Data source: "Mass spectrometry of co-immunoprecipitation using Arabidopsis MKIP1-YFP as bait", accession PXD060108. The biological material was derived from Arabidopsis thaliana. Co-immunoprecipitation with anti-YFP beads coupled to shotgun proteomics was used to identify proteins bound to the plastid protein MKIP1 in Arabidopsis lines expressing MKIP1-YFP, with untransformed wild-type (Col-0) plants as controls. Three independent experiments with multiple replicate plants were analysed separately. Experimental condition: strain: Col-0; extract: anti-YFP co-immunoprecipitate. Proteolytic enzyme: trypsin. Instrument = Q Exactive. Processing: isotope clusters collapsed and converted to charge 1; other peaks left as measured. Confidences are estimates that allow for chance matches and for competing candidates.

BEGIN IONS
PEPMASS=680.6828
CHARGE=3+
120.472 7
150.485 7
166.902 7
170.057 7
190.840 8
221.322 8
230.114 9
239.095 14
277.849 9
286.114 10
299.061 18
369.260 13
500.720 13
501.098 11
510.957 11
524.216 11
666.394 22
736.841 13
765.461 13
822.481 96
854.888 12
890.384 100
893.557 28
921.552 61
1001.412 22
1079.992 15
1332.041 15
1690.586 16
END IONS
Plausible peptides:
1) VIRPAEVGVTQGGENQEEK - 0.90
Monoisotopic mass: 2039.0283 Da
Mass error: -0.9 ppm
Matched intensity: 65%
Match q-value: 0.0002
Neutral mass: 2039.027 Da
Order not fixed by the main ion series: V1-R3, P4-E6, T10-Q11, G12-K19
Interpreted peaks: 230.114 internal-TQ, 369.260 b3, 500.720 y9-H2O++, 666.394 b6, 765.461 b7, 822.481 b8, 890.384 y8, 893.557 a9, 921.552 b9, 1001.412 y9-NH3